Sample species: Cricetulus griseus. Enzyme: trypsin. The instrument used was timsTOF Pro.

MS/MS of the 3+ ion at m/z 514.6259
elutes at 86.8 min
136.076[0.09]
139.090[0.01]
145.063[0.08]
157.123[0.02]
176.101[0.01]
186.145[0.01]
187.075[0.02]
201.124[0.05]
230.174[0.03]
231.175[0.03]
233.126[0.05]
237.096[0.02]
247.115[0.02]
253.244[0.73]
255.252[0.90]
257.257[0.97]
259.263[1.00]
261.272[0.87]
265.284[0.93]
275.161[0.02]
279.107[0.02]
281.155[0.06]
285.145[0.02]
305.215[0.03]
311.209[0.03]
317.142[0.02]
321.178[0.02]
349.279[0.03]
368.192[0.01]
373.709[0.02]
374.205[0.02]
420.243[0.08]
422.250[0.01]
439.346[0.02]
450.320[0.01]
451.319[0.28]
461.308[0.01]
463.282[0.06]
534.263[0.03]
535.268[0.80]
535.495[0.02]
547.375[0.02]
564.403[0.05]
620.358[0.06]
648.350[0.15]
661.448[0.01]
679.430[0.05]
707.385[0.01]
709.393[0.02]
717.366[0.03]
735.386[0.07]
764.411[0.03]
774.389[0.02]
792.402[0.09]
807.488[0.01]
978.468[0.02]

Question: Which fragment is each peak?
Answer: y1 +K(+304.21) at 451.319, y2 +I at 564.403, y3 +D at 679.430, y5 +GA at 807.488, b1 +(+304.21)-D at 420.243, b2 +D at 535.268, b3 +L at 648.350, b4 +S at 735.386, b5 +G at 792.402, b7 +AD at 978.468, y2-NH3 at 547.375, b4-H2O at 717.366, b5-H2O at 774.389, a3 at 620.358, a4 at 707.385, a5 at 764.411, whole tag at 305.215

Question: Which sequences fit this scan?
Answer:
1. (+304.21)-DDLSGADIK(+304.21), 99%

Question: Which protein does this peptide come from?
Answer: 26S protease regulatory subunit 4 (I79_007793, G3HBG5), residues 393 to 401 (not unique: other genes encoding it, 1).

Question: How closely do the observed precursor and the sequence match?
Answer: Compared with the calculated m/z (514.6271), the error amounts to -2.3 ppm.